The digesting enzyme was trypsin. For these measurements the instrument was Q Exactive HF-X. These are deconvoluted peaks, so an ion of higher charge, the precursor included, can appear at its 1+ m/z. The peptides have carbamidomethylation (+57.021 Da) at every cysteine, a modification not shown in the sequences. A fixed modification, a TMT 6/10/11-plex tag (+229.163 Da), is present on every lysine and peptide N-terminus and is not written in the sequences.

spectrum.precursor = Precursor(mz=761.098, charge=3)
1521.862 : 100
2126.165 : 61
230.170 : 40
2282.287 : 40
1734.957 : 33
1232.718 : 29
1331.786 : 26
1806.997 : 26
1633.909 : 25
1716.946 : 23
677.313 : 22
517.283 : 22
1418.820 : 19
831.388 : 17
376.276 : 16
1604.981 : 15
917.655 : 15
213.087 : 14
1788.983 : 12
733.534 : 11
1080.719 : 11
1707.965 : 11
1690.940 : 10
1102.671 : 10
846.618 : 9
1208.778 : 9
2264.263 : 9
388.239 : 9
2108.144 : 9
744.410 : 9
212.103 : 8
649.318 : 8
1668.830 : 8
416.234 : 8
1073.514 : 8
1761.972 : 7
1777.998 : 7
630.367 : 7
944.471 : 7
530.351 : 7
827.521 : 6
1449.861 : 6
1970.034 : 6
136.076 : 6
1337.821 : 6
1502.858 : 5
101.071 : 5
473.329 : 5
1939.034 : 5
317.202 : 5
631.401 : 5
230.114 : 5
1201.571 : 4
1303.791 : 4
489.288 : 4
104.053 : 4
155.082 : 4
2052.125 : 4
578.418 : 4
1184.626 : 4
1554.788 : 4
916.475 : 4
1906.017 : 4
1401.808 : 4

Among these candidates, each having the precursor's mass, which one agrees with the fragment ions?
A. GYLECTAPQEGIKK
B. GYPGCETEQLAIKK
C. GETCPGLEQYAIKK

Best fit: C
b and y ion matches: 4 for A, 6 for B and 16 for C.

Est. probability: 99%
Annotation: 376.276 = y1, 733.534 = y2, 846.618 = y3, 917.655 = y4, 1080.719 = y5, 1208.778 = y6, 1337.821 = y7, 1604.981 = y10, 416.234 = b2, 517.283 = b3, 677.313 = b4, 831.388 = b6, 944.471 = b7, 1073.514 = b8, 1201.571 = b9, 1906.017 = b13, 388.239 = a2, 489.288 = a3, 649.318 = a4, 916.475 = a7, 101.071 = Q immonium, 136.076 = Y immonium, 230.170 = tag ion